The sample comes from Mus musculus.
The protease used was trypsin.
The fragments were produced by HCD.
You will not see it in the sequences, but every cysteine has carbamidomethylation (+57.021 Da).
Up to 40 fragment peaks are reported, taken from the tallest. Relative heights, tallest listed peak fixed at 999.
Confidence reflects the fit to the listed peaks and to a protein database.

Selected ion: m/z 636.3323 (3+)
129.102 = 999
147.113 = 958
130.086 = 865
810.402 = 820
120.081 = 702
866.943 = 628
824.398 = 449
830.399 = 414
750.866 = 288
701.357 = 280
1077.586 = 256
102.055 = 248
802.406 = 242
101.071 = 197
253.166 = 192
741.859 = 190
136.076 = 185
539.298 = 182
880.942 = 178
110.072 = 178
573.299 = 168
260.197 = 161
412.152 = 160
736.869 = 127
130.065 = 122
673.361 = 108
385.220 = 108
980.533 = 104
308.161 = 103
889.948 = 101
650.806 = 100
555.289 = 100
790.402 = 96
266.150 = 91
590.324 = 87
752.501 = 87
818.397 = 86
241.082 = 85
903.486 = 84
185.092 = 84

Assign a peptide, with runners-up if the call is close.
1) IRDTSQEPCGRLSFLK | 99%

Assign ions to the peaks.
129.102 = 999 [y1-H2O+]
147.113 = 958 [y1+]
130.086 = 865 [y1-NH3+]
810.402 = 820 [y14-H2O++]
120.081 = 702 [imm F]
866.943 = 628 [none]
824.398 = 449 [b14++]
830.399 = 414 [b7+]
750.866 = 288 [b13++]
701.357 = 280 [b6+]
1077.586 = 256 [y9+]
102.055 = 248 [imm E]
802.406 = 242 [a7+]
101.071 = 197 [imm Q]
253.166 = 192 [b2-NH3+]
741.859 = 190 [b13-H2O++]
136.076 = 185 [none]
539.298 = 182 [y9++]
880.942 = 178 [b15++]
110.072 = 178 [none]
573.299 = 168 [b5+]
260.197 = 161 [y2+]
412.152 = 160 [none]
736.869 = 127 [none]
130.065 = 122 [none]
673.361 = 108 [a6+]
385.220 = 108 [b3+]
980.533 = 104 [y8+]
308.161 = 103 [none]
889.948 = 101 [none]
650.806 = 100 [b11++]
555.289 = 100 [b5-H2O+]
790.402 = 96 [none]
266.150 = 91 [none]
590.324 = 87 [none]
752.501 = 87 [none]
818.397 = 86 [none]
241.082 = 85 [none]
903.486 = 84 [none]
185.092 = 84 [none]

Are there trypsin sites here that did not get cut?
2 found, after R2 and R11.

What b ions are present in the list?
b3, b5, b6, b7, b11, b13, b14 and b15.